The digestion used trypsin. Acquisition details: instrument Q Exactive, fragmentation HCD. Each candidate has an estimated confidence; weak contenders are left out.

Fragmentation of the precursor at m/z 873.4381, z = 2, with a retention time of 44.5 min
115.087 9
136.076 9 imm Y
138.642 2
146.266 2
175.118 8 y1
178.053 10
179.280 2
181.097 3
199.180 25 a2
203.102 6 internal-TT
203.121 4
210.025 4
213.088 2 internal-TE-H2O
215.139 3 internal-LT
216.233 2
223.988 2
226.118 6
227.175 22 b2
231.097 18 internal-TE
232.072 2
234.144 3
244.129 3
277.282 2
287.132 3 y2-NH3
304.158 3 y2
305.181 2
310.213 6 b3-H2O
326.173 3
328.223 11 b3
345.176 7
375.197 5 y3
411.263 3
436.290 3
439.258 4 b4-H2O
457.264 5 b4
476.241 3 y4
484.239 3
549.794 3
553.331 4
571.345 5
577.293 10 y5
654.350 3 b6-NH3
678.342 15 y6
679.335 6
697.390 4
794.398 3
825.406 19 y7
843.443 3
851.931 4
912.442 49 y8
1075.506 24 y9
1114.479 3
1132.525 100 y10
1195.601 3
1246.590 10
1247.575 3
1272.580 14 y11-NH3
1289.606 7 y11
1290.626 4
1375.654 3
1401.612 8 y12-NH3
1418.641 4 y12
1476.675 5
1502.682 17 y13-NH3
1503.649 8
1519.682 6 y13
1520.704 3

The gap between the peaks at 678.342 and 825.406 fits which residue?
Gap: 147.064 | Match: phenylalanine (F) | Residue mass: 147.068

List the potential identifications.
ILTER[Deamidated]GYSFTTTAER
Confidence: probable, 90%

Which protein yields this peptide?
Actin, cytoplasmic 2 (ACTG1, P63261), residues 192 to 206 (not unique: other genes encoding it, 1).